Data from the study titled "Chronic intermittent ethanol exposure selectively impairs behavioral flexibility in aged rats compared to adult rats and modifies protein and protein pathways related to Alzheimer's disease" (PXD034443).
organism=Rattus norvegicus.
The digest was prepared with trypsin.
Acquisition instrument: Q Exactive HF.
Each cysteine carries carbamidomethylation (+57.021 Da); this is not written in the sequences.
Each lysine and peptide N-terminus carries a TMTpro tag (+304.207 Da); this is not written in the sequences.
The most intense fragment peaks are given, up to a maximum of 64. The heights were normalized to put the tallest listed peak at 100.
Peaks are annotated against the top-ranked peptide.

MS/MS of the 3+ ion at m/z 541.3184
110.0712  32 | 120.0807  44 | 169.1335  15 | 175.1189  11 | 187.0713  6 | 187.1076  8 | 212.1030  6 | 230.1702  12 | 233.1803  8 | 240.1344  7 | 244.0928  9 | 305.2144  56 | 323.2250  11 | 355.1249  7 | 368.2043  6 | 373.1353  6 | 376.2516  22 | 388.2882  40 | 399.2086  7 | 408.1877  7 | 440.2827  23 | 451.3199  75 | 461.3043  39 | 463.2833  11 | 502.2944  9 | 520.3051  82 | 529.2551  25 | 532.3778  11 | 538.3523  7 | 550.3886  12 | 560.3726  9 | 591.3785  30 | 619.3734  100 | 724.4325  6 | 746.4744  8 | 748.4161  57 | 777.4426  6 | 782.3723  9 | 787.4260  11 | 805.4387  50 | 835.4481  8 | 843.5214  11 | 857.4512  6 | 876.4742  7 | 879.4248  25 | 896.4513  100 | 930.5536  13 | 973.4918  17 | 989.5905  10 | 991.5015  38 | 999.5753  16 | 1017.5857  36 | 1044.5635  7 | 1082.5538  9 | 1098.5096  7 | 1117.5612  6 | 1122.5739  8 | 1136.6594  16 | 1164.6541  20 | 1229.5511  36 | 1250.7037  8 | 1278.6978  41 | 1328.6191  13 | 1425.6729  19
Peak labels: y1 (451.3199); y2 (550.3886); y4 (746.4744); y7(2+) (502.2944); b1 (376.2516); b2 (463.2833); b3 (520.3051); b4 (619.3734); b5 (748.4161); b6 (805.4387); b7 (876.4742); b8 (973.4918); y2-H2O (532.3778); b6-H2O (787.4260); a4 (591.3785); a6 (777.4426); int EGAD[-18.0106] (355.1249); whole tag (305.2144)
Best hit: ASGVEGAD[-18.0106]VVK [85%]
Mods: dehydration on D8
Backbone bonds with an ion: 10 of 10
Residues whose order the peaks leave open: none